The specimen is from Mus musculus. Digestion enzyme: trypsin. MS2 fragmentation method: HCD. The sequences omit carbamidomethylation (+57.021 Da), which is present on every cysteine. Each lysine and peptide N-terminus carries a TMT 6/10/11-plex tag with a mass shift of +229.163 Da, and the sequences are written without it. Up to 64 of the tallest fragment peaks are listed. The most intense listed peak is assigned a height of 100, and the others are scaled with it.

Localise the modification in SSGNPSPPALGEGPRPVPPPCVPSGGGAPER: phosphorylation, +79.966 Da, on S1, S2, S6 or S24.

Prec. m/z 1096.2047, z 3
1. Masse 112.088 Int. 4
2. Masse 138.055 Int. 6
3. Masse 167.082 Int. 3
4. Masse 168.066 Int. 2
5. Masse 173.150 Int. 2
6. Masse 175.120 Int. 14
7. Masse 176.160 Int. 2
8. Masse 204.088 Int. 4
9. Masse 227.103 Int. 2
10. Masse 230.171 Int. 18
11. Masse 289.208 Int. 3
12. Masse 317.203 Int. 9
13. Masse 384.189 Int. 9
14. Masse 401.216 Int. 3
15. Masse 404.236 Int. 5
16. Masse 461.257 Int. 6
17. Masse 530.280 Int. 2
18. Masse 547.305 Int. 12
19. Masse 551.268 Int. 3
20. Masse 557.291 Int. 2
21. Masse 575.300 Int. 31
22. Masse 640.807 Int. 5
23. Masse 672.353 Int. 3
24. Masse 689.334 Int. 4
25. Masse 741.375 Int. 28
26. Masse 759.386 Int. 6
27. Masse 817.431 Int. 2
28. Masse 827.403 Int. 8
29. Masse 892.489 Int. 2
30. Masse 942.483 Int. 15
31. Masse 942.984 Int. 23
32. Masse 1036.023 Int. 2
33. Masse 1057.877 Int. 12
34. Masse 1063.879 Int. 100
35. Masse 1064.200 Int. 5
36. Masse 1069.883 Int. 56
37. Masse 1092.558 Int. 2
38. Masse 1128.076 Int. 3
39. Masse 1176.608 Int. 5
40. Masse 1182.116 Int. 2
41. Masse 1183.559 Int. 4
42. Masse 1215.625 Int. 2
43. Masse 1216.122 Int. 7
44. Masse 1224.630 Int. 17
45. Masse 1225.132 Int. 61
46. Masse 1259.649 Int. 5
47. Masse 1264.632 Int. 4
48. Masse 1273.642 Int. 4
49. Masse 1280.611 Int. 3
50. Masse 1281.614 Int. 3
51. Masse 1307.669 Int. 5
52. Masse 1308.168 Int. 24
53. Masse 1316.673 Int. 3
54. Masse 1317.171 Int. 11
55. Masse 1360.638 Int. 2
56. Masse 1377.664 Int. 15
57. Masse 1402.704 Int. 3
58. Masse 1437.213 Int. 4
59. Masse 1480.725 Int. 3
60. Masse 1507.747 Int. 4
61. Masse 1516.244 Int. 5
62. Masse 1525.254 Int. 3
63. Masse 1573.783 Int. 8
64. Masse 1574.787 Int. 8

With the modification at S6, the peptide reads SSGNPS(ph)PPALGEGPRPVPPPCVPSGGGAPER. The evidence from b(2) at 404.236, b(3) at 461.257 and b(4) at 575.300 fits S6 and not S2. For b(1) at 317.203, b(3) at 461.257 and b(4) at 575.300, S6 gives a match and placement on S1 gives none. It is S6, and not S24, that fits y(19)++ at 942.483, y(25)++ at 1224.630 and y(14) at 1377.664.

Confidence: near certain
Matched peaks: 112.088 (immonium R-NH3); 175.120 (y(1)); 230.171 (intact tag); 289.208 (a(1)); 317.203 (b(1)); 384.189 (y(3)-NH3); 401.216 (y(3)); 404.236 (b(2)); 461.257 (b(3)); 547.305 (a(4)); 551.268 (internal PPPCV); 557.291 (b(4)-H2O); 575.300 (b(4)); 640.807 (y(13)++); 672.353 (b(5)); 689.334 (y(14)++); 741.375 (b(6)-H3PO4); 827.403 (y(9)); 942.483 (y(19)++); 942.984 (y(19)++ M+1); 1183.559 (y(12)); 1215.625 (y(25)-H2O++); 1216.122 (y(25)-NH3++); 1224.630 (y(25)++); 1280.611 (y(13)); 1281.614 (y(13) M+1); 1307.669 (y(27)-H3PO4++); 1360.638 (y(14)-NH3); 1377.664 (y(14)); 1507.747 (b(30)-H3PO4++); 1573.783 (y(16)); 1574.787 (y(16) M+1)